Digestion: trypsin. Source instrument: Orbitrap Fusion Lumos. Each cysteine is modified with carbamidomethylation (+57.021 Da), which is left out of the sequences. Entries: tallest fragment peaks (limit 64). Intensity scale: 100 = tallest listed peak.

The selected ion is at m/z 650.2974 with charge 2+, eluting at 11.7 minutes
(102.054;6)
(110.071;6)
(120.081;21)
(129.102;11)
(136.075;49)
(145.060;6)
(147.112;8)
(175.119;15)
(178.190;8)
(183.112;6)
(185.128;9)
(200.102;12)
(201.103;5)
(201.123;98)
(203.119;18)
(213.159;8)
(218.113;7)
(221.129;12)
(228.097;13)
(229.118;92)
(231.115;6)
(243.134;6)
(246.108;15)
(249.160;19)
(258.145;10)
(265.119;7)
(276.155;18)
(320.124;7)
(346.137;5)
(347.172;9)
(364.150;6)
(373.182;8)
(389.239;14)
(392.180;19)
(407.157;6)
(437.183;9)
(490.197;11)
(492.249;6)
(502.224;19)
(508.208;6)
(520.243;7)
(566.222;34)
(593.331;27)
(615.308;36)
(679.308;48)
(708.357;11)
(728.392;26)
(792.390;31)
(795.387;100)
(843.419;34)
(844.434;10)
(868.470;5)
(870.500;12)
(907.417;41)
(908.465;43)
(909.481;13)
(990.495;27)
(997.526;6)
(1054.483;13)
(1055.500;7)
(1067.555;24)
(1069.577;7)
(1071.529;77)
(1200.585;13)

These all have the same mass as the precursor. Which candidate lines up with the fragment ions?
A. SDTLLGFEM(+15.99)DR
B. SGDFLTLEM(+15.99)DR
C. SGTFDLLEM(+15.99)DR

C.

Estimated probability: 0.99
Fragment assignments: 102.054 Imm-E, 120.081 Imm-F, 145.060 b(2)+, 175.119 y(1)+, 218.113 a(3)+, 228.097 b(3)-H2O+, 246.108 b(3)+, 346.137 TFD-H2O internal, 364.150 TFD internal, 373.182 y(3)-CH4SO+, 437.183 y(3)+, 490.197 b(5)-H2O+, 502.224 y(4)-CH4SO+, 508.208 b(5)+, 566.222 y(4)+, 615.308 y(5)-CH4SO+, 679.308 y(5)+, 728.392 y(6)-CH4SO+, 792.390 y(6)+, 843.419 y(7)-CH4SO+, 907.417 y(7)+, 1054.483 y(8)+
Probably mixed in: VEYLSDGFLEK, 2+, precursor 650.33. Ions: 147.112 y(1)+, 229.118 b(2)+, 276.155 y(2)+, 389.239 y(3)+, 392.180 b(3)+, 593.331 y(5)+, 708.357 y(6)+, 795.387 y(7)+, 908.465 y(8)+, 1071.529 y(9)+